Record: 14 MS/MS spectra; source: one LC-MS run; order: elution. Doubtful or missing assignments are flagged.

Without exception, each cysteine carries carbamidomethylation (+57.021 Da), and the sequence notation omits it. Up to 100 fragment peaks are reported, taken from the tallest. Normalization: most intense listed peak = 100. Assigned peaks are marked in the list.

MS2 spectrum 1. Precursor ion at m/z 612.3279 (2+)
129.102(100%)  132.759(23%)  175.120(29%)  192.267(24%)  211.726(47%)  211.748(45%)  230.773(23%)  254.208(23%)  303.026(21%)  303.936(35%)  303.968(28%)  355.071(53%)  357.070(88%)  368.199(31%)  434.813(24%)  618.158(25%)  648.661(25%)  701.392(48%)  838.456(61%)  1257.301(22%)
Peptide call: no confident match

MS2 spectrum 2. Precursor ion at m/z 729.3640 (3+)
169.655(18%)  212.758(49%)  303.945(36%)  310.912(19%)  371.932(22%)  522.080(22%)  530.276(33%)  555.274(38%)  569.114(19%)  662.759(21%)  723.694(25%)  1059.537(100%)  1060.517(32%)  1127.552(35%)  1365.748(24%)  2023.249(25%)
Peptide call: no reliable match

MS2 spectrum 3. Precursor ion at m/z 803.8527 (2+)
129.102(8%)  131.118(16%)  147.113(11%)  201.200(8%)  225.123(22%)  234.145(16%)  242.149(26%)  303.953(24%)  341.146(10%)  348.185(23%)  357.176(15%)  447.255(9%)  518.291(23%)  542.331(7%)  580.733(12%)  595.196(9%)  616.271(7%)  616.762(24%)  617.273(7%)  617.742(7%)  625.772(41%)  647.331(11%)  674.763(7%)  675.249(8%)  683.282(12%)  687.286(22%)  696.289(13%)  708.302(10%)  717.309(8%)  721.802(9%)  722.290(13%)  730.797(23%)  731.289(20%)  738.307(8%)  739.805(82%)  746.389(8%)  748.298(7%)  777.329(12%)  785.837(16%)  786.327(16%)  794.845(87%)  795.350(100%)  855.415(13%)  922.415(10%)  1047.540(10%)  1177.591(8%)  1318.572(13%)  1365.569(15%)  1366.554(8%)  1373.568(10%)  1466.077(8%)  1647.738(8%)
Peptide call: none found

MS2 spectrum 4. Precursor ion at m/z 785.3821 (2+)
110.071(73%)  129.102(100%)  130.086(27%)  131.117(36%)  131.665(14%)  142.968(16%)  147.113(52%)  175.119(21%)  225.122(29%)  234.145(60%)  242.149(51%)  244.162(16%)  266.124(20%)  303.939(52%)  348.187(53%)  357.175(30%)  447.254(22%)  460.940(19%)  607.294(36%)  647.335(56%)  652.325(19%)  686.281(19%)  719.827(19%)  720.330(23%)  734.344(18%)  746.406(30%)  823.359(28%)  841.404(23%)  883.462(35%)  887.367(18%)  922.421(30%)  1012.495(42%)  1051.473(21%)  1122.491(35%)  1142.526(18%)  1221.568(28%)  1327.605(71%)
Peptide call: no peptide assigned

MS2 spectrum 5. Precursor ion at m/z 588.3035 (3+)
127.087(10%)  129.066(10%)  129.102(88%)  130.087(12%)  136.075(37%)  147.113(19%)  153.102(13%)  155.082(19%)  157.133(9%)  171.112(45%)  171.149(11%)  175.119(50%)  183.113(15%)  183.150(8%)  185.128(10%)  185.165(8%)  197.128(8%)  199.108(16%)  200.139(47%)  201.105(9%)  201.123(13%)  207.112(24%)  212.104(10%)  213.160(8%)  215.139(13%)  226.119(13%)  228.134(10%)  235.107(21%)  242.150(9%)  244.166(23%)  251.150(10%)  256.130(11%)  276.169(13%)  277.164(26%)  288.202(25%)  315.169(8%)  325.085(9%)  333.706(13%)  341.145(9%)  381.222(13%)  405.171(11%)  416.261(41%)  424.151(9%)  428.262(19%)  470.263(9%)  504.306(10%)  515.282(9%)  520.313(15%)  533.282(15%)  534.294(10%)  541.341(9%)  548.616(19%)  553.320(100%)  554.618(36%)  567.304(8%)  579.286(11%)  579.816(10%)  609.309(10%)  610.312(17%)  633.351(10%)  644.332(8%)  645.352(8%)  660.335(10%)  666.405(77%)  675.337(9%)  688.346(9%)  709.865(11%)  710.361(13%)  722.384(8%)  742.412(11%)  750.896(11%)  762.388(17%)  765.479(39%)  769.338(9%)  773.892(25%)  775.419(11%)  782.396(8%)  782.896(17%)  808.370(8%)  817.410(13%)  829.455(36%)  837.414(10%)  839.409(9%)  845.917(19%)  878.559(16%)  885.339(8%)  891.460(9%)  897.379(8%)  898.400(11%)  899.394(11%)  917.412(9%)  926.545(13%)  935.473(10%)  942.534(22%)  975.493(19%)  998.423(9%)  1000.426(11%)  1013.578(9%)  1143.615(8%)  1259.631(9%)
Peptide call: none found

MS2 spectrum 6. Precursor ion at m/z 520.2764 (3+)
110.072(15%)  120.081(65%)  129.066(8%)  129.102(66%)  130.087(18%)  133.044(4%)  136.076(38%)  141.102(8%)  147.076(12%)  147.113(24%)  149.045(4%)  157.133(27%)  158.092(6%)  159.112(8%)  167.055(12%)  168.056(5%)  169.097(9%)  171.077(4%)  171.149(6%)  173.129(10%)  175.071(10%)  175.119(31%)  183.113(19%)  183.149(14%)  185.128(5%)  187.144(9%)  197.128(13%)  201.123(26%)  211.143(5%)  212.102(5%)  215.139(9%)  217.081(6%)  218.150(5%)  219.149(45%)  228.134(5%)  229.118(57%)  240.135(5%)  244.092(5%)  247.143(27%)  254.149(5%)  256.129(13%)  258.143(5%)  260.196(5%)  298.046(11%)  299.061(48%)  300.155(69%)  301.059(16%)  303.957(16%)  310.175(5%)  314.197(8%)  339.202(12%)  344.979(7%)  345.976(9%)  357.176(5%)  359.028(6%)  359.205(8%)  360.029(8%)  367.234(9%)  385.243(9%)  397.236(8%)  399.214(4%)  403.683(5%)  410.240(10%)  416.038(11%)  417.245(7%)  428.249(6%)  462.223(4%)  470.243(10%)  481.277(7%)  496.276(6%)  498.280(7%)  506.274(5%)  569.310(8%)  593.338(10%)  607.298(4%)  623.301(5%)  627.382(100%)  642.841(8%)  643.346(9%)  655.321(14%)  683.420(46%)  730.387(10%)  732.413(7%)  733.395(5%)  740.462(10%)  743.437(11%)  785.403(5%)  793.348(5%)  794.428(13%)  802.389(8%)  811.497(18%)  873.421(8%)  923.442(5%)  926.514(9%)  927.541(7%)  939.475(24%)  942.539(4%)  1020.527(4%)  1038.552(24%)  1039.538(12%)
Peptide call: unidentified

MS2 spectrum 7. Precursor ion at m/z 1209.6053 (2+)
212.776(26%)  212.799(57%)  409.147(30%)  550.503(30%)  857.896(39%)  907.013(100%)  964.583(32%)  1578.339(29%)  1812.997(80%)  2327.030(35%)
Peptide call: unassigned

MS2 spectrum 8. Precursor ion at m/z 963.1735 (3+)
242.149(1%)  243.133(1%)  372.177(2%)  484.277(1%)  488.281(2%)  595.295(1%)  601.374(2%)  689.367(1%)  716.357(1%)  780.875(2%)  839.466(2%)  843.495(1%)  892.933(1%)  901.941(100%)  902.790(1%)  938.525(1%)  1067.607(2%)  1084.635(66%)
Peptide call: unknown

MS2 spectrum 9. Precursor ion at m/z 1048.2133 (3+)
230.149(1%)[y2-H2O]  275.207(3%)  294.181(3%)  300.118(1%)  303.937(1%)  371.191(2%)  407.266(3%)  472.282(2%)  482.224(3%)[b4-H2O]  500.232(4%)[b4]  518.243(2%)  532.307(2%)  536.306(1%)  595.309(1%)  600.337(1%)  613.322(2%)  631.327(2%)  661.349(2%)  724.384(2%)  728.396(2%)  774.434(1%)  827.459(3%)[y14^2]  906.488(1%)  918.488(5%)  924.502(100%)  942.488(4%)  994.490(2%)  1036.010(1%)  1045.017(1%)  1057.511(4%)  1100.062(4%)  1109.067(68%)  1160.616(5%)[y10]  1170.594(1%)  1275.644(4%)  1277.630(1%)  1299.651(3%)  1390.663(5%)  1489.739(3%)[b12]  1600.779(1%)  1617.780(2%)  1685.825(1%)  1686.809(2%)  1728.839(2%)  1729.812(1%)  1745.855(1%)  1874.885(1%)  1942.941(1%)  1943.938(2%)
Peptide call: EQELTFLLETREKEVHDLQEQVTVTK, 0.60

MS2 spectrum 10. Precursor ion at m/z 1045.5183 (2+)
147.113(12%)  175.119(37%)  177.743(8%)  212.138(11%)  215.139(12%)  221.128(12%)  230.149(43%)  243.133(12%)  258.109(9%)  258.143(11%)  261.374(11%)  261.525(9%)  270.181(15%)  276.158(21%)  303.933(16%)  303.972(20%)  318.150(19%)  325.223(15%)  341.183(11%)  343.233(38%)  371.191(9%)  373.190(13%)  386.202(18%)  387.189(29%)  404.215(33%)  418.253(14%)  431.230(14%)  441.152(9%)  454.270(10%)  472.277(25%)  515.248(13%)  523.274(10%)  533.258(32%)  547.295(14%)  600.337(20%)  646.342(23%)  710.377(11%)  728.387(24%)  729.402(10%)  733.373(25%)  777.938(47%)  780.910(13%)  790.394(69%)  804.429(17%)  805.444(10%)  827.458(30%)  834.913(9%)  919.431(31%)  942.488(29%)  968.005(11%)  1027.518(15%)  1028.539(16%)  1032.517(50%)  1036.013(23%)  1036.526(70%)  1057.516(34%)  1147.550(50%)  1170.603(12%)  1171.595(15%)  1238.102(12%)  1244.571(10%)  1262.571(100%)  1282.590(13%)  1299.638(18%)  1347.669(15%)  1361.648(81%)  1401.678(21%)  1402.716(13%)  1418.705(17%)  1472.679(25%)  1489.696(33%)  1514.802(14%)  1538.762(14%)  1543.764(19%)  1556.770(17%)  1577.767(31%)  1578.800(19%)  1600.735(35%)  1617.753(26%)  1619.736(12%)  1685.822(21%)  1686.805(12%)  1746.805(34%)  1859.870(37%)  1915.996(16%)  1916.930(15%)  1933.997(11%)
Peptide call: no confident match
Seems to contain ions of: TKLEQQVDDLEGSLEQEK (2+, m/z 1045.02): y1 147.113, b2 230.149, b3 343.233, y3 404.215, b4 472.277, y4 533.258, b5 600.337, y5 646.342, y6 733.373, y7 790.394, b7 827.458, y8 919.431, b8 942.488, y9 1032.517, b9 1057.516, y10 1147.550, b10 1170.603, y11 1262.571, b11 1299.638, y12 1361.648, y13 1489.696, b14 1556.770, y14 1617.753, b15 1685.822, y15 1746.805

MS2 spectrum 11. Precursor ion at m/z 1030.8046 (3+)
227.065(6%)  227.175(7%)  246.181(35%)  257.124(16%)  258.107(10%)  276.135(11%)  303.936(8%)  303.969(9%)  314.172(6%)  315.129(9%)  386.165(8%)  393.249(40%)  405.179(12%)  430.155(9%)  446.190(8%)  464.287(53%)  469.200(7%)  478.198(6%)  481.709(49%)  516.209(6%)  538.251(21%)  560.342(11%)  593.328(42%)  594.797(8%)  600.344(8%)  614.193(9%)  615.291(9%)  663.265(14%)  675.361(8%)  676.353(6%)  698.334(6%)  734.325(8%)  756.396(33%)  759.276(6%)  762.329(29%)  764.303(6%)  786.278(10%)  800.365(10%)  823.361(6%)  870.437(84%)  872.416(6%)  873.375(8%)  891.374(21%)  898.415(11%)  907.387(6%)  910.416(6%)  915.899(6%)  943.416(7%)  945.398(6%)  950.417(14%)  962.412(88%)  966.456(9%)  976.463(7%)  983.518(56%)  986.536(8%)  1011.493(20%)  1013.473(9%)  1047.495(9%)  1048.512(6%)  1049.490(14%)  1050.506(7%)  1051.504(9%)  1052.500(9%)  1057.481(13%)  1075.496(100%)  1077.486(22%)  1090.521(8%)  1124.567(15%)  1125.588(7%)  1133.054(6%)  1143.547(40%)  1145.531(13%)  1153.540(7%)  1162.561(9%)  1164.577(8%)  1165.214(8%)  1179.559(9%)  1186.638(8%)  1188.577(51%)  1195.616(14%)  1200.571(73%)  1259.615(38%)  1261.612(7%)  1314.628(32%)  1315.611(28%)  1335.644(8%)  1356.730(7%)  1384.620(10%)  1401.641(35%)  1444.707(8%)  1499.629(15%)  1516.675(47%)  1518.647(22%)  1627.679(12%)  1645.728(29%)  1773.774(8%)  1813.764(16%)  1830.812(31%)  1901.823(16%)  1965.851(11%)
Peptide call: unassigned
Seems to contain ions of: M[Oxidation]KEEEVEALLAGQEDSNGCINYEAFVK (3+, m/z 1030.47): y2 246.181, b2 276.135, y3 393.249, b3 405.179, y4 464.287, y5 593.328, b5 663.265, y6 756.396, b6 762.329, y7 870.437, b7 891.374, b8 962.412, y8 983.518, b9 1075.496, y9 1143.547, b10 1188.577, y10 1200.571, b11 1259.615, y12 1401.641, b13 1444.707, y13 1516.675, y15 1773.774, y17 1901.823

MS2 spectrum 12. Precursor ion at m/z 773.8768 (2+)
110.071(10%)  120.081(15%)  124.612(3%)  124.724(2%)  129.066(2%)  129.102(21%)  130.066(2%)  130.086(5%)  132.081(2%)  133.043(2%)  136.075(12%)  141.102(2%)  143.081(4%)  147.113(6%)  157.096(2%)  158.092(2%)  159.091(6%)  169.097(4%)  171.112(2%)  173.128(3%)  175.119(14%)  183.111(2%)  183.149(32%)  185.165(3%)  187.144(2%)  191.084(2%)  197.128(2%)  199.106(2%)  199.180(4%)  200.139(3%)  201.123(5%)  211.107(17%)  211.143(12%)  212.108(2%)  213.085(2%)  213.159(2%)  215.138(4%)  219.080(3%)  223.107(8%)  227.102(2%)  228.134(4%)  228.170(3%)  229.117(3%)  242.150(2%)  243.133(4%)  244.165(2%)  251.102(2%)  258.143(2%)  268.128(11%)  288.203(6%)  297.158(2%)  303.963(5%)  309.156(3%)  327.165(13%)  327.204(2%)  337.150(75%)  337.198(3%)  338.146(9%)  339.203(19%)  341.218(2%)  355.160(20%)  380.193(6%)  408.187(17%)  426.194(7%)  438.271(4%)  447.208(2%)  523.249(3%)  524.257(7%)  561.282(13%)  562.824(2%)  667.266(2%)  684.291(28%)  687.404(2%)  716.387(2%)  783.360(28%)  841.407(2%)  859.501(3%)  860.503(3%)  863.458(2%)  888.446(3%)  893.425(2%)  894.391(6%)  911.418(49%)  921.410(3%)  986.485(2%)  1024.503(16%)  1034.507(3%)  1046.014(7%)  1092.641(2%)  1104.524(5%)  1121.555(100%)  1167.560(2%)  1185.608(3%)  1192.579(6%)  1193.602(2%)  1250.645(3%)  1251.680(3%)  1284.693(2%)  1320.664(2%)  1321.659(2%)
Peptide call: unassigned

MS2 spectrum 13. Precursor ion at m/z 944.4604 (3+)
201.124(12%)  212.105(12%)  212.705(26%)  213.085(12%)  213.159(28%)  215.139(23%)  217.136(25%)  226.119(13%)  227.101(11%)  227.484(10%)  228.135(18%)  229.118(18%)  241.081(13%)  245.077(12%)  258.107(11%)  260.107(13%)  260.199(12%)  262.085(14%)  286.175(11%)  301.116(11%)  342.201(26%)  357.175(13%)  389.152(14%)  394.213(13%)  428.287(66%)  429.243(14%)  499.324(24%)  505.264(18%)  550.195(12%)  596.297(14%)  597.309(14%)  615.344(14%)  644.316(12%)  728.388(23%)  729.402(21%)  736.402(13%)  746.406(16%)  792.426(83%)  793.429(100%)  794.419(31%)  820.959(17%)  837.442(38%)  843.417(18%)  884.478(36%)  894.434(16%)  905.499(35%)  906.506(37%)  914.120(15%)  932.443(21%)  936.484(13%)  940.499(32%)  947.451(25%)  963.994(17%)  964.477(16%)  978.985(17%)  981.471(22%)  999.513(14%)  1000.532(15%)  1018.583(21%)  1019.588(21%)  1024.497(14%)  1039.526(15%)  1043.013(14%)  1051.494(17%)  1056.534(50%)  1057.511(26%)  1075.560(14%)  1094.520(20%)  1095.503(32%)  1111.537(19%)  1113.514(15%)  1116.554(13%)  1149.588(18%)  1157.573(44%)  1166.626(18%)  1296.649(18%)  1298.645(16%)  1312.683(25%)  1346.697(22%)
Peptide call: none found

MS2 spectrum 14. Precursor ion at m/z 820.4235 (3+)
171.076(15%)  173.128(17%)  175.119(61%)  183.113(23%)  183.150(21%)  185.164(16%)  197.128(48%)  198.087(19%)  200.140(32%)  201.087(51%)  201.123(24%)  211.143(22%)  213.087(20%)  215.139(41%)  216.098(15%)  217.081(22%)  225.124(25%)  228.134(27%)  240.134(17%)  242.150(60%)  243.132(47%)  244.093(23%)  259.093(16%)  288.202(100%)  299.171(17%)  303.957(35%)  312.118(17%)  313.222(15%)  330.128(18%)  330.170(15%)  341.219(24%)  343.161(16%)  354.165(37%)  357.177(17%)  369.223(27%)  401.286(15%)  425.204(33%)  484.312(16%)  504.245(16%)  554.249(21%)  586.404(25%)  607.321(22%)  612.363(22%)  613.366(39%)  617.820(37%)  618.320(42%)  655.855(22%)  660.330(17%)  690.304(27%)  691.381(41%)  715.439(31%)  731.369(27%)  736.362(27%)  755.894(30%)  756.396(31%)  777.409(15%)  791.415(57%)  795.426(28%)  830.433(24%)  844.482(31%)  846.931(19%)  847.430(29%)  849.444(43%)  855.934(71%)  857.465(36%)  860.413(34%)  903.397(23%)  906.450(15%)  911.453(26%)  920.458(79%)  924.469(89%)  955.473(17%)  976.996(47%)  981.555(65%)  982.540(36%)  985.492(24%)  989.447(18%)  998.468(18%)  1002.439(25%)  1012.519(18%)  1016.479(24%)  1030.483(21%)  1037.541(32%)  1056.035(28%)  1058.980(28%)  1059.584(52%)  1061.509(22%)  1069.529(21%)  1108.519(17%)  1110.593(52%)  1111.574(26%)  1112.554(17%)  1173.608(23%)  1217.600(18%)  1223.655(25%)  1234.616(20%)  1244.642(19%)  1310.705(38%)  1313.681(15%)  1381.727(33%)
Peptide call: unknown

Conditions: Species of origin: Mus musculus. The study examines brain proteome changes in a creatine transporter (Slc6a8) knockout mouse model of creatine transporter deficiency and the effect of intranasal dodecyl creatine ester treatment. Label-free proteomics was done on cortex, hippocampus, cerebellum, brain stem and muscle from wild-type, vehicle-treated knockout and treated knockout mice (8 per group). This run set holds vehicle-treated knockout and wild-type mice. The enzyme used for digestion was trypsin. These are HCD spectra acquired on Q Exactive HF.